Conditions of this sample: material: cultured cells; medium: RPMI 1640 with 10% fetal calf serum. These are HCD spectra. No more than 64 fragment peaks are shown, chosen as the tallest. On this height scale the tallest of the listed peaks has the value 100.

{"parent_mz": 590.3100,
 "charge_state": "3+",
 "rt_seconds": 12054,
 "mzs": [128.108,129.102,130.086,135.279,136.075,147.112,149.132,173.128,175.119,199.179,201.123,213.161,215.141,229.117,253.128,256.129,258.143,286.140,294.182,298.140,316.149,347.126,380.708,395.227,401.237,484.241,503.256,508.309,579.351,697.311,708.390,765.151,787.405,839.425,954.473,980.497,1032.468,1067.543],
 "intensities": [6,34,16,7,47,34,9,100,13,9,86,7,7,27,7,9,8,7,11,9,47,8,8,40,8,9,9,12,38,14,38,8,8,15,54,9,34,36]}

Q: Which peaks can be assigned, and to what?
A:
y1 +K	147.11
y2 +F	294.18
y3 +T	395.23
y4 +I	508.31
y5 +A	579.35
y6 +E	708.39
y7 +M	839.43
y9 +LD	1067.54
b2 +SI	201.12
b3 +D	316.15
y1-18	129.10
y1-17	130.09
b3-18	298.14
a2	173.13
internal VL	213.16
internal IT	215.14
internal ID	229.12

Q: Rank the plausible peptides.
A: SIDISSVLDMEAITFK (confidence 0.90)

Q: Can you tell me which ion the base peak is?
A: m/z: 173.128 | Ion: a2 | Description: the first 2 residues (SI), charge 1+, minus CO

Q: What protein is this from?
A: Calpain-1 catalytic subunit (CAPN1, P07384), residues 251 to 266.

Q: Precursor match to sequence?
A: Referenced to the computed m/z of 590.3061, the error is +6.6 ppm.

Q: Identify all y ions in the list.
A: y1, y2, y3, y4, y5, y6, y7 and y9.